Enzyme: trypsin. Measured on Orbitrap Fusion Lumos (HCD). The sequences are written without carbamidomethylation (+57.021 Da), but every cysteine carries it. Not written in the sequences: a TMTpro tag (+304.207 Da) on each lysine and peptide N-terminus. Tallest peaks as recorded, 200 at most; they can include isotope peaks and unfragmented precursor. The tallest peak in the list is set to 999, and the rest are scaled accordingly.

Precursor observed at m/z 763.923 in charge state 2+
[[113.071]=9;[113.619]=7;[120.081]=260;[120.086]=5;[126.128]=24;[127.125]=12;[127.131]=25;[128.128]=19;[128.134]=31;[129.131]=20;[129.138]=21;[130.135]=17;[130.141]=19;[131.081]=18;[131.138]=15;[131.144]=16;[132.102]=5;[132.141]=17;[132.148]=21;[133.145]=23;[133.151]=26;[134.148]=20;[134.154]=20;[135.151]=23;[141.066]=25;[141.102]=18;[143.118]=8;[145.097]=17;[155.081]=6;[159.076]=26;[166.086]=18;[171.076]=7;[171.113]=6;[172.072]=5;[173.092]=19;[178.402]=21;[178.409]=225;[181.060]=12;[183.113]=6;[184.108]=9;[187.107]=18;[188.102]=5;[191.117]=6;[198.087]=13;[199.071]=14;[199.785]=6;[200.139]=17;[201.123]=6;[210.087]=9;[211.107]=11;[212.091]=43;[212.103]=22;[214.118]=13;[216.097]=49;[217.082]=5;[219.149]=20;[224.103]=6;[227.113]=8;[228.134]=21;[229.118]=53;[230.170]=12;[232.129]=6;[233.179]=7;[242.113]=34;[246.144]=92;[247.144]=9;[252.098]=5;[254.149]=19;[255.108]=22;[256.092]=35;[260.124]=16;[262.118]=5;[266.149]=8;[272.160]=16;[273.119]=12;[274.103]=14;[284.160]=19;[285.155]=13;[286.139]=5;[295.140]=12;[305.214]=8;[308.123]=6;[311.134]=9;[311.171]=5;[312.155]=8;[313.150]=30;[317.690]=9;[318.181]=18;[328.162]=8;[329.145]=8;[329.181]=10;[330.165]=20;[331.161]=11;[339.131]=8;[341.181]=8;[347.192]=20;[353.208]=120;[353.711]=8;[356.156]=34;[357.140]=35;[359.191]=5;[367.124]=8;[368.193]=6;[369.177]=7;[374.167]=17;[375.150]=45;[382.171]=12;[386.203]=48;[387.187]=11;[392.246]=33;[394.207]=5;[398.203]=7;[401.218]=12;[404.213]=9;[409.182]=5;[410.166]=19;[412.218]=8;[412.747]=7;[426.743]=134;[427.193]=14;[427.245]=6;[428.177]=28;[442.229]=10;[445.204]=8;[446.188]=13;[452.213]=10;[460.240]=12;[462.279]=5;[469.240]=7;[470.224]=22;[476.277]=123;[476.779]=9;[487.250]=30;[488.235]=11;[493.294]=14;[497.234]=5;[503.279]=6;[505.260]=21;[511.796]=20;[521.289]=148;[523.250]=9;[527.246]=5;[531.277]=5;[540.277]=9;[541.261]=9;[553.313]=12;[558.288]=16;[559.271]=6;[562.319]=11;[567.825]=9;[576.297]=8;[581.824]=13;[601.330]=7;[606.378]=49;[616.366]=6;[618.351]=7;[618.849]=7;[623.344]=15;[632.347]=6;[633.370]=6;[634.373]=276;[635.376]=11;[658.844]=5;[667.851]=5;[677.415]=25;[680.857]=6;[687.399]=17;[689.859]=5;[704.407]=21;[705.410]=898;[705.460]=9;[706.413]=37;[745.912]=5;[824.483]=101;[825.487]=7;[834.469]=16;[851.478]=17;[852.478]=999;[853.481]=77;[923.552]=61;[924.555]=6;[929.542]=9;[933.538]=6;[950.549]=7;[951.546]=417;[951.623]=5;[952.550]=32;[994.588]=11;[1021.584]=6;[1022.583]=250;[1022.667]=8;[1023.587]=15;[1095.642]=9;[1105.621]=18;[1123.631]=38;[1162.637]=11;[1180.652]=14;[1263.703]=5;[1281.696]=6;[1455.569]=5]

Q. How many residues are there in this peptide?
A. 12 residues long.

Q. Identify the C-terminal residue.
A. L/I, that is, leucine or isoleucine.

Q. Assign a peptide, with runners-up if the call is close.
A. SEIAFVATGTNL, probability 0.99

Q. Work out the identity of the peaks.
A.
b5	852.478
b4	705.410
b6	951.546
b3	634.373
Imm-F	120.081
b7	1022.583
b2	521.289
a5	824.483
y2	246.144
b5 M+1	853.481
a6	923.552
y2-NH3	229.118
a3	606.378
int(TN)	216.097
y4-H2O	386.203
b8	1123.631
b4 M+1	706.413
int(TGT-H2O)	242.113
b1	392.246
b6 M+1	952.550
tag reporter	128.134
y5-H2O	487.250
int(TG)	159.076
tag reporter	133.151
int(TG-H2O)	141.066
a4	677.415
tag reporter	127.131
tag reporter	126.128
tag reporter	135.151
tag reporter	133.145
int(GTN-H2O)	255.108
tag reporter	132.148
tag reporter	129.138
y5	505.260
y2-H2O	228.134
y3-NH3	330.165
int(FV-CO)	219.149
tag reporter	134.154
tag reporter	129.131
tag reporter	134.148
y3	347.192
int(AT)	173.092
tag reporter	130.141
tag reporter	128.128
int(VAT-H2O)	254.149
b8-H2O	1105.621
int(TG-CO)	131.081
int(AFV)	318.181
int(AT-CO)	145.097
int(TGTN)	374.167
b4-H2O	687.399
tag reporter	130.135
tag reporter	132.141
b5-H2O	834.469
int(TGT)	260.124
y6-H2O	558.288
tag reporter	131.144
int(VAT)	272.160
tag reporter	131.138
b7 M+1	1023.587
a2	493.294
b9	1180.652
int(TN-H2O)	198.087
tag reporter	127.125
int(GTN)	273.119
y5-NH3	488.235
b3 M+1	635.376
int(ATGT)	331.161
y4-NH3	387.187
a7	994.588
b9-H2O	1162.637
y3-H2O	329.181
int(FV)	247.144
a8	1095.642
y4	404.213
int(VA-CO)	143.118
y6	576.297
cleaved tag	305.214
a5 M+1	825.487
b6-H2O	933.538
b3-H2O	616.366
b10	1281.696
int(AT-H2O)	155.081
a6 M+1	924.555
y6-NH3	559.271
b2-H2O	503.279
int(VA)	171.113
int(TN-CO)	188.102

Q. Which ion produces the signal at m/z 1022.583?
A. Assignment for m/z 1022.583: b7, i.e. the first 7 residues (SEIAFVA), charge 1+.